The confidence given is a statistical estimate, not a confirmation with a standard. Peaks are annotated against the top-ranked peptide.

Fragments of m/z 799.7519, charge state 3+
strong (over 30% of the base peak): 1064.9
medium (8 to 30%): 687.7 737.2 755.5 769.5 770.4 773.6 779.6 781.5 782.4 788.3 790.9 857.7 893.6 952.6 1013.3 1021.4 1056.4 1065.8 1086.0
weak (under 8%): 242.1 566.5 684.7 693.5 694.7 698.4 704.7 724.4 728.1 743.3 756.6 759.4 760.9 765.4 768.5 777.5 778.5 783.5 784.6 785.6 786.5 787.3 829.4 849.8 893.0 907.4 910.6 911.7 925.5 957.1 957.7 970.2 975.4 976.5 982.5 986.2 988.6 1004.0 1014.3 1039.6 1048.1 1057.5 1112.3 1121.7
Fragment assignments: a2 (242.1); y12²⁺ (687.7); y13²⁺ (737.2); b7 (755.5); b7+i (756.6); y6 (759.4); y14²⁺ (786.5); y16²⁺ (857.7); y17²⁺ (893.0); b9 (925.5); y18²⁺ (957.1); y9 (988.6); y19²⁺ (1021.4); y20²⁺ (1064.9)
Shortlist:
#1 (cam)-VLSQQAAAVVKQEGGDNDLIER [65%]
Precursor neutral mass: 2396.234 Da

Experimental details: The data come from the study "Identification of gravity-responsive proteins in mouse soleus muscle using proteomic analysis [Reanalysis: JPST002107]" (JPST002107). The sample comes from Mus musculus. Conditions of this sample: strain: C57BL/6J; material: soleus muscle; treatment: hypergravity. The enzyme used for digestion was trypsin. Data were collected on LTQ Orbitrap Elite. MS2 resolution: low (0.5 m/z tolerance).